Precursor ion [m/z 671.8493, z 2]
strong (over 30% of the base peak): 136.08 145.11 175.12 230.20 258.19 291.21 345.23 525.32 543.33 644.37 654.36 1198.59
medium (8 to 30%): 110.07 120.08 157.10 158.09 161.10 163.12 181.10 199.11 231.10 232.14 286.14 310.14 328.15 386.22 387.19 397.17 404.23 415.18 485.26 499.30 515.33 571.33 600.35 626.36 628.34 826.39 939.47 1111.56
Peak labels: 136.08 = Imm-Y; 145.11 = tag ion; 158.09 = y1-17; 175.12 = y1; 232.14 = b1; 386.22 = b3-18; 404.23 = b3; 499.30 = b4-18; 826.39 = y8; 939.47 = y9; 1111.56 = y11
Suggested sequence: [+144.1021]-SATLSMAYAGAR
Reliability: 80%

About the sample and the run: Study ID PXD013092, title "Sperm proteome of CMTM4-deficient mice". The sample is from Mus musculus. Recorded for this sample: material: sperm; itraq mix: Cmtm4 knockout and wild type. Proteins were proteolysed with trypsin. The spectra were recorded on Q Exactive.